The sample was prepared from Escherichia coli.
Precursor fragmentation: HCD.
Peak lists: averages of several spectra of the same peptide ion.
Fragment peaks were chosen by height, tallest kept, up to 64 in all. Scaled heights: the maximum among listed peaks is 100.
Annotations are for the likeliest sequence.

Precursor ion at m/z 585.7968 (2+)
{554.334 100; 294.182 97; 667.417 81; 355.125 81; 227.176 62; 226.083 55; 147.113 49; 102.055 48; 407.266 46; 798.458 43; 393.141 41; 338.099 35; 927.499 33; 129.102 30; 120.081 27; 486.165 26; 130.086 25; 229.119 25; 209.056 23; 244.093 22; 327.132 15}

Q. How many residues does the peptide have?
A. 9 amino acid residues.

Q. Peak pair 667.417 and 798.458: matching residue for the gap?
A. The distance between the peaks is 131.041, which fits the residue mass of methionine (M), 131.040.

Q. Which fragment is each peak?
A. 147.113 = y1 +K, 294.182 = y2 +F, 407.266 = y3 +L, 554.334 = y4 +F, 667.417 = y5 +L, 798.458 = y6 +M, 927.499 = y7 +E, 244.093 = b2 +EN, 129.102 = y1-H2O, 130.086 = y1-NH3, 226.083 = b2-H2O, 355.125 = b3-H2O, 486.165 = b4-H2O, 102.055 = a1, 120.081 = Imm-F

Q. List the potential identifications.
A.
  ENEMLFLFK	0.99

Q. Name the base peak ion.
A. That peak, m/z 554.334, is y4: the last 4 residues (FLFK), charge 1+.